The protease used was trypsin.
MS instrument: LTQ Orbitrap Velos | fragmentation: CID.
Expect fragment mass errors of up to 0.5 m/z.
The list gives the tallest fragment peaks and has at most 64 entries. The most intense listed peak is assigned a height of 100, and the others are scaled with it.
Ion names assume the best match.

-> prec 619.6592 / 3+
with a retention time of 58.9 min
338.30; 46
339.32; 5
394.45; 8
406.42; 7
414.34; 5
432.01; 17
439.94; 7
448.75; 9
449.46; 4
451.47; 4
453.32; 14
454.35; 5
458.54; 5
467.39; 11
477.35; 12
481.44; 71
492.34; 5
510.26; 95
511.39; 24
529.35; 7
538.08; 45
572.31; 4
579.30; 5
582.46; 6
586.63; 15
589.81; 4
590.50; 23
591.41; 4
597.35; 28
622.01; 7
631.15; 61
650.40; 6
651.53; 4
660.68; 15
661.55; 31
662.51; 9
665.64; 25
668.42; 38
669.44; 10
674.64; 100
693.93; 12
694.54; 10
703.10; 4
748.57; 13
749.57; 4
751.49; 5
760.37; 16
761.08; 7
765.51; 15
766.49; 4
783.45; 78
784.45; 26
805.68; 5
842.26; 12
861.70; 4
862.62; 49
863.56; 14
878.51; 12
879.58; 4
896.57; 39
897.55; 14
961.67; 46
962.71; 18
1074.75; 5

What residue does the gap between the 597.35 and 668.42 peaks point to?
Between the peaks lies a gap of 71.07, matching alanine (A), for which the residue mass is 71.04.

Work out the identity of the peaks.
674.64 = b12++ | 510.26 = y4 | 783.45 = y7 | 481.44 = b8++ | 631.15 = b11++ | 862.62 = b7 | 338.30 = y2 | 961.67 = b8 | 538.08 = b9++ | 896.57 = y8 | 668.42 = y6 | 661.55 = b4 | 597.35 = y5 | 784.45 = y7 13C | 665.64 = b12-H2O++ | 511.39 = y4 13C | 590.50 = b3 | 962.71 = b8 13C | 432.01 = b7++ | 760.37 = b14++ | 765.51 = y7-H2O | 586.63 = b10-H2O++ | 453.32 = y3 | 863.56 = b7 13C | 897.55 = y8 13C | 748.57 = b5 | 878.51 = y8-H2O | 477.35 = b2 | 842.26 = b15++ | 669.44 = y6 13C | 448.75 = y8++ | 662.51 = b4 13C | 622.01 = b11-H2O++ | 406.42 = b1 | 650.40 = y6-H2O | 1074.75 = b9 | 579.30 = y5-H2O | 805.68 = b6 | 454.35 = y3 13C | 751.49 = b14-H2O++ | 492.34 = y4-H2O | 879.58 = y8-H2O 13C | 703.10 = b13++ | 749.57 = b5 13C | 591.41 = b3 13C

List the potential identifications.
(+304.21)-TALASGGVLDASGDYR
Estimated confidence: 99%
Other possibilities: -